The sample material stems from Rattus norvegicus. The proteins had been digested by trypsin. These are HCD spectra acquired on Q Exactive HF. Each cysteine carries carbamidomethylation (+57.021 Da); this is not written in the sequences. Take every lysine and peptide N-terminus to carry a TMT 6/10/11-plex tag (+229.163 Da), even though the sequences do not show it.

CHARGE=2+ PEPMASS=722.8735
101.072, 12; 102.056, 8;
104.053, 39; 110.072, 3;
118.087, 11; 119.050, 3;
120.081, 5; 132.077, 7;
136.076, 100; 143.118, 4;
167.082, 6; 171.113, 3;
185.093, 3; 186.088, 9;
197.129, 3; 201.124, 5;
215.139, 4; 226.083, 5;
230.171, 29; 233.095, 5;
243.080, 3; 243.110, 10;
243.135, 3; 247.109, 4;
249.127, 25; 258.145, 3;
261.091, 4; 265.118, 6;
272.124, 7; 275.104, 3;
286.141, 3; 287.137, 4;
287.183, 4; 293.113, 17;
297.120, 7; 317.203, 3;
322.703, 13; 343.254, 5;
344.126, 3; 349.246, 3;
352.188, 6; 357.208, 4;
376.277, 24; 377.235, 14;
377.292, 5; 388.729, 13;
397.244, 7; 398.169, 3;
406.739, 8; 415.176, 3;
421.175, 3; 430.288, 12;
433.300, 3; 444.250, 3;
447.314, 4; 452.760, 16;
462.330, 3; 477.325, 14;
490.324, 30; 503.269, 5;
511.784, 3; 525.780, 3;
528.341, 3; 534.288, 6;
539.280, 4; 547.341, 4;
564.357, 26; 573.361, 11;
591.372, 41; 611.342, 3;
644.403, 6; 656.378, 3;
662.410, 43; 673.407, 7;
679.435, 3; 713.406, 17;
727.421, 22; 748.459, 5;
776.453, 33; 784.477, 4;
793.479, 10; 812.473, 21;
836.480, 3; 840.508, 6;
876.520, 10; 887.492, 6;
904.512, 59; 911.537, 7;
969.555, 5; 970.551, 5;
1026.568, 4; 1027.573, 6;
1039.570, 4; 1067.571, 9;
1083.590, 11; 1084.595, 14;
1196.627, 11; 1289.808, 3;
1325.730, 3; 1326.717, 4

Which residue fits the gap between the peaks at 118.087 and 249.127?
A gap of 131.040 fits methionine (M), residue mass 131.040.

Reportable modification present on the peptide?
Nope.

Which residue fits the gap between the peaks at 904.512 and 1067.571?
The step is 163.059; tyrosine (Y) has residue mass 163.063 and matches it.

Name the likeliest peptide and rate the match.
1. FITANQYEMV (99%)

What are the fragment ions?
118.09 → y1
249.13 → y2
377.24 → b1
490.32 → b2
591.37 → b3
662.41 → b4
776.45 → b5
904.51 → b6
1067.57 → b7
1196.63 → b8
573.36 → b3-H2O
644.40 → b4-H2O
887.49 → b6-NH3
349.25 → a1
462.33 → a2
748.46 → a5
876.52 → a6
186.09 → int. AN
197.13 → int. IT-H2O
215.14 → int. IT
233.10 → int. EM-CO
243.08 → int. EM-H2O
243.11 → int. NQ
261.09 → int. EM
265.12 → int. YE-CO
275.10 → int. YE-H2O
287.14 → int. TAN
293.11 → int. YE
421.18 → int. QYE
101.07 → imm(Q)
102.06 → imm(E)
104.05 → imm(M)
120.08 → imm(F)
136.08 → imm(Y)
230.17 → intact tag
Probably co-isolated: SLPEGVVDGIEIYSTK (3+, m/z 722.41): y1 376.28, b2 430.29, y2 477.33, y3 564.36, b5 713.41, y4 727.42, b6 812.47, y5 840.51, b7 911.54, y6 969.56, b8 1026.57, b9 1083.59